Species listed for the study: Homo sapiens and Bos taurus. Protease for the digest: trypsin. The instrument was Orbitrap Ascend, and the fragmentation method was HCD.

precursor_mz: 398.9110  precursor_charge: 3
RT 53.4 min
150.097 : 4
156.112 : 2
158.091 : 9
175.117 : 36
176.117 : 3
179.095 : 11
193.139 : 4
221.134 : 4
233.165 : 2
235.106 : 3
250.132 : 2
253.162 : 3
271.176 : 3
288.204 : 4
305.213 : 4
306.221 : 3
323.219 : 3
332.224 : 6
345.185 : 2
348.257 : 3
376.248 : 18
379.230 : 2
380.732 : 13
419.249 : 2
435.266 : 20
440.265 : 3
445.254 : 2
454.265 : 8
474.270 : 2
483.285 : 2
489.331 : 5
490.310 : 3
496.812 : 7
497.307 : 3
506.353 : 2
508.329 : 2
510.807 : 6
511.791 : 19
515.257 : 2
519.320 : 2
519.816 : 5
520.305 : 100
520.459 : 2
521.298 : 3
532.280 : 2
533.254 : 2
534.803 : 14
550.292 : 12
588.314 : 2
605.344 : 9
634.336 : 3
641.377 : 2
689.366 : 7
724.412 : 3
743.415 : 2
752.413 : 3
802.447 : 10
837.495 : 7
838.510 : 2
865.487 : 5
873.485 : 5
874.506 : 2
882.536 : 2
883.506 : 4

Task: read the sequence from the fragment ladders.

The precursor m/z of 398.9110 at charge 3+ translates to a neutral mass of 1193.711 Da.

In the y series, reading runs from the C-terminus and begins at water plus a proton (19.018):
y1 175.117: +156.099 = R
y3 435.266: +260.149 = a gap that could be F + L/I
y4 550.292: +115.026 = D
Between the last y ion and the whole peptide (MH+): 644.43 = a gap (residues unknown)

b series, reading in from the N-terminus, initial value a proton (1.007):
b1 376.248: +375.241 = A with the terminal +304.21
b2 489.331: +113.083 = L/I

Joining the ladders at b 489.331 and y 550.292: 156.10 = R

These singly charged ions give only part of the sequence: [TMTpro]-ALRD<260.149>R. I and L are not distinguished.

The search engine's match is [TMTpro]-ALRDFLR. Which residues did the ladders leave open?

FL accounts for the 260.149 gap (calc. 260.152).
Peptide mass: 1193.721 Da (calculated).

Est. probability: 0.99
Peak assignments:
m/z 158.091: y1-NH3
m/z 175.117: y1
m/z 271.176: y2-NH3
m/z 305.213: whole tag
m/z 323.219: b3 2+
m/z 345.185: y5-NH3 2+
m/z 348.257: a1
m/z 376.248: b1
m/z 380.732: b4 2+
m/z 435.266: y3
m/z 454.265: b5 2+
m/z 489.331: b2
m/z 510.807: b6 2+
m/z 532.280: y4-H2O
m/z 550.292: y4
m/z 689.366: y5-NH3
m/z 802.447: y6-NH3